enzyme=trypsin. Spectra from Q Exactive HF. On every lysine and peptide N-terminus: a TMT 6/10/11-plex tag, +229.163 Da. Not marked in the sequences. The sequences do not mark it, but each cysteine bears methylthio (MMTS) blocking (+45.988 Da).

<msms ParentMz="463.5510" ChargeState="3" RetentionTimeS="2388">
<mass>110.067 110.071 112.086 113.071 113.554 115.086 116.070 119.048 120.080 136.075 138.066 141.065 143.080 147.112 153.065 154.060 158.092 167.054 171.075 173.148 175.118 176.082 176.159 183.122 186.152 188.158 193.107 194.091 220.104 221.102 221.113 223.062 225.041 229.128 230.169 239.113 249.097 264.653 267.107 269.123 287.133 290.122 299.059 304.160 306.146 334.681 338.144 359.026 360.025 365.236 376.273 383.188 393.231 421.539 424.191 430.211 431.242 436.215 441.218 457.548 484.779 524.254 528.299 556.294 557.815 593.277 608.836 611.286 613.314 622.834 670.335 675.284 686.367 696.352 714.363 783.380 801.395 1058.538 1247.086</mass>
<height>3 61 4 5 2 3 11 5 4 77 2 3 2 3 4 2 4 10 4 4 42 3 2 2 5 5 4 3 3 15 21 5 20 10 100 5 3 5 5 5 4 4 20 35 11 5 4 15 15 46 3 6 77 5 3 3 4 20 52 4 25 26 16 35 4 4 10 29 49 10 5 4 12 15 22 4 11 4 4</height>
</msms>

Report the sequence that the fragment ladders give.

The precursor ion (m/z 463.5510, charge 3+) has a neutral mass of 1387.631 Da.

y ladder, starting at 19.018 for water plus a proton, read from the C-terminus:
y1 175.118: +156.100 = R
y2 304.160: +129.042 = E
y3 441.218: +137.058 = H
y5 675.284: +234.066 = possibly M(+15.99) + S (order not shown)
Whole peptide (MH+) minus the last y ion: 713.35 = a gap (residues unknown)

Reading the b ions from the N-terminus, with a proton (1.007) as the start:
b1 393.231: +392.224 = Y with the terminal +229.16
b2 556.294: +163.063 = Y
b3 613.314: +57.020 = G
b4 714.363: +101.049 = T
b5 801.395: +87.032 = S

From b 801.395, y 441.218 and the neutral mass: 147.03 = M(+15.99)

Match: YYGTSM[Oxidation]HER, calculated mass 1387.639 Da.

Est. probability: 0.99
Fragment matches: tag ion at 230.17, b1 at 393.23, immonium Y at 136.08, immonium H at 110.07, y3 at 441.22, b3 at 613.31, a1 at 365.24, y1 at 175.12, b2 at 556.29, y2 at 304.16, y5-CH4SO at 611.29, y4-CH4SO at 524.25, b4 at 714.36, y3^2+ at 221.11, a2 at 528.30, b4-H2O at 696.35, a4 at 686.37, b5 at 801.40, y5-CH4SO^2+ at 306.15, internal HE at 267.11, internal HE-CO at 239.11, p-H2O^3+ at 457.55, y5 at 675.28, b5-H2O at 783.38, y2-NH3 at 287.13, immonium R-NH3 at 112.09, y1-NH3 at 158.09, y5^2+ at 338.14, y3-NH3 at 424.19, internal HE-H2O at 249.10